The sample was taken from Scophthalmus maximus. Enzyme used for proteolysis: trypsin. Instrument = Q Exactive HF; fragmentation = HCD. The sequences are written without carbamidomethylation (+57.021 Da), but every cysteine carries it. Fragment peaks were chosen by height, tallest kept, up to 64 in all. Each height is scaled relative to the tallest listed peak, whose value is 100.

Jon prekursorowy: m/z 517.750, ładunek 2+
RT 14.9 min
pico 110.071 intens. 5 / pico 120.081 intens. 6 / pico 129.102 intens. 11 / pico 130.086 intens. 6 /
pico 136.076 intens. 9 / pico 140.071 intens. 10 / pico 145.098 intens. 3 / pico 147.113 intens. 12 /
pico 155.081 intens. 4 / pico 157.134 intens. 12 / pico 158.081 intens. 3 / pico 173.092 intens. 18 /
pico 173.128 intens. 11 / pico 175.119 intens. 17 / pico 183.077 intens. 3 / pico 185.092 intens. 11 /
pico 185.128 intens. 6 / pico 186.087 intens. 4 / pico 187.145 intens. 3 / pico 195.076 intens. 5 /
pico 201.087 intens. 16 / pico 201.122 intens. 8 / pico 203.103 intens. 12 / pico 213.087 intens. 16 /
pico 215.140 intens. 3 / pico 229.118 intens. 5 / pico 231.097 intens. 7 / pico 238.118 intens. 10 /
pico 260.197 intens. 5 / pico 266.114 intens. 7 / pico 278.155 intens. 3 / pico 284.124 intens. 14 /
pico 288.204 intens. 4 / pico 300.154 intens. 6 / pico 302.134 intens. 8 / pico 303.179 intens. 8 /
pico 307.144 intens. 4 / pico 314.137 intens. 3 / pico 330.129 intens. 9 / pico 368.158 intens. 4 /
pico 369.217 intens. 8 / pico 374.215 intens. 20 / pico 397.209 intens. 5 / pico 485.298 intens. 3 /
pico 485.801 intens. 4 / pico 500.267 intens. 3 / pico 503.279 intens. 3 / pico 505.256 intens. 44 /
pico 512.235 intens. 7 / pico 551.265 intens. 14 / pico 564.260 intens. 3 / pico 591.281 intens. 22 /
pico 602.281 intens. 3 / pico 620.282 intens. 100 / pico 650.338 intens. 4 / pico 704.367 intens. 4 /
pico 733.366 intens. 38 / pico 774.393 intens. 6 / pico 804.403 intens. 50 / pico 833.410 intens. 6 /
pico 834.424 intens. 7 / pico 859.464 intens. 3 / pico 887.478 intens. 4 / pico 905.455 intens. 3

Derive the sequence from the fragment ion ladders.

From precursor m/z 517.750 and charge 2+, the neutral mass comes to 1033.485 Da.

y ions: C-terminus first, starting mass water plus a proton (19.018):
y1 175.119: +156.101 = R
y2 303.179: +128.060 = Q
y3 374.215: +71.036 = A
y4 505.256: +131.041 = M
y5 620.282: +115.026 = D
y6 733.366: +113.084 = L/I
y7 804.403: +71.037 = A
y8 905.455: +101.052 = T
Subtract the last y ion from the whole peptide (MH+): 129.04 = E

b fragments, read from the N-terminus, starting with one proton (1.007):
b2 231.097: +230.090 = possibly E + T, or M + V
b3 302.134: +71.037 = A

The peptide that matches is ETALDMAQR, with a calculated mass of 1033.486 Da. Telling L from I takes more than these masses.

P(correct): 99%
Fragment matches: 145.10 (int TA-CO); 155.08 (int TA-H2O); 157.13 (int AL-CO); 173.09 (int TA); 175.12 (y1); 185.13 (int AL); 201.12 (int LD-CO); 203.10 (a2); 213.09 (b2-H2O); 229.12 (int LD); 231.10 (b2); 284.12 (b3-H2O); 300.15 (int ALD); 302.13 (b3); 303.18 (y2); 374.22 (y3); 397.21 (b4-H2O); 505.26 (y4); 512.24 (b5-H2O); 620.28 (y5); 733.37 (y6); 804.40 (y7); 905.46 (y8)